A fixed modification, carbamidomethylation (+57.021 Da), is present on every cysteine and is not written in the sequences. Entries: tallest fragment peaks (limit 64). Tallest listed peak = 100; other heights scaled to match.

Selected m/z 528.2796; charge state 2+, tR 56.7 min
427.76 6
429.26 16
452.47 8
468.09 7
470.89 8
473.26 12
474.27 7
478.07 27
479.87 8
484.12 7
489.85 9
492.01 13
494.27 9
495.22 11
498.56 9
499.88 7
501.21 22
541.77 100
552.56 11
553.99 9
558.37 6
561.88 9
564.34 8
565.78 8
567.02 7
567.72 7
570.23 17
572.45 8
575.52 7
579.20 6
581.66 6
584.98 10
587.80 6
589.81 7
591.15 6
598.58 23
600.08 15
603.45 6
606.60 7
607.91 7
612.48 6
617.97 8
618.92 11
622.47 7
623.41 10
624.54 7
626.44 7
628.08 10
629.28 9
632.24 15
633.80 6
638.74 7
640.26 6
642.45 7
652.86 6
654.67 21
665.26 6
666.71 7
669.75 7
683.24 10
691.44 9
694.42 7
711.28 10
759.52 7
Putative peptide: TPYAEKPIH - 70%
Observed mass: 1054.545 Da
Ion assignments:
494.27: y4+
623.41: y5+
694.42: y6+

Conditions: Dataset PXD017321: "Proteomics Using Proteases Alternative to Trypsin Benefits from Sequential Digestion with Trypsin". The sample derives from Schizosaccharomyces pombe OY26. The sample: strain: oy26; material: whole cell lysate; extract: in-gel digest with AspN. Enzymatic digestion was performed using Asp-N. Instrument: LTQ Orbitrap Elite (fragmentation by CID). Fragment tolerance: 0.5 m/z.